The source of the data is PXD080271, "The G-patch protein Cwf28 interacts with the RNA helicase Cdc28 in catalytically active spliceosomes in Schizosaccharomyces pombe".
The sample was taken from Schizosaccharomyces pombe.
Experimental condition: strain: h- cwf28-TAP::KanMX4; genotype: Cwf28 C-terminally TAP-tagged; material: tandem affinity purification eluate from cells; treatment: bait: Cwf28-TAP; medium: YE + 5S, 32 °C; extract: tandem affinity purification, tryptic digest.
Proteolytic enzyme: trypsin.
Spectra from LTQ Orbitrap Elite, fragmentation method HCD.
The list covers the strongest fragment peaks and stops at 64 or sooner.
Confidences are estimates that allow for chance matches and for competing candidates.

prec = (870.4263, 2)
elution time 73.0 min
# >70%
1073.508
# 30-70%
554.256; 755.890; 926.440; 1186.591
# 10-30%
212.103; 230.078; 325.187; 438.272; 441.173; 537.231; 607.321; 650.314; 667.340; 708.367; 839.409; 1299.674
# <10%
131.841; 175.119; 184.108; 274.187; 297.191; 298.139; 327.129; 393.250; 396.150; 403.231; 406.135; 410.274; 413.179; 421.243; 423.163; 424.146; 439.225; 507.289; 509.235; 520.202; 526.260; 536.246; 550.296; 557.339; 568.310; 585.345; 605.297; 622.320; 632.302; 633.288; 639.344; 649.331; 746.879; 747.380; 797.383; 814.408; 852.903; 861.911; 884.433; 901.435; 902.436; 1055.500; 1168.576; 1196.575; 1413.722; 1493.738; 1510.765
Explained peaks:
mz,ion
175.119,y1 +R
274.187,y2 +V
403.231,y3 +E
550.296,y4 +F
607.321,y5 +G
708.367,y6 +T
839.409,y7 +M
926.440,y8 +S
1073.508,y9 +F
1186.591,y10 +L
1299.674,y11 +L
1413.722,y12 +N
1510.765,y13 +P
755.890,y13²⁺
230.078,b2 +DN
327.129,b3 +P
441.173,b4 +N
554.256,b5 +L
667.340,b6 +L
814.408,b7 +F
901.435,b8 +S
1055.500,y9-H2O
1168.576,y10-H2O
1493.738,y13-NH3
746.879,y13-H2O²⁺
747.380,y13-NH3²⁺
423.163,b4-H2O
424.146,b4-NH3
536.246,b5-H2O
537.231,b5-NH3
649.331,b6-H2O
650.314,b6-NH3
797.383,b7-NH3
413.179,a4
526.260,a5
639.344,a6
861.911,p-NH3²⁺
184.108,int NP-CO
212.103,int NP
325.187,int PNL
438.272,int PNLL
902.436,b8+i
ID: DNPNLLFSMTGFEVR
Confidence: 99%
Mods: none
Formula: C77H118N20O24S
Theoretical neutral mass: 1738.8349 Da
Explained intensity: 92%
Bonds covered: 13 of 14
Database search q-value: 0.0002
Protein match: Pre-mRNA-splicing factor spp42 (spp42, O14187)
Location: 1206-1220
Organism: Schizosaccharomyces pombe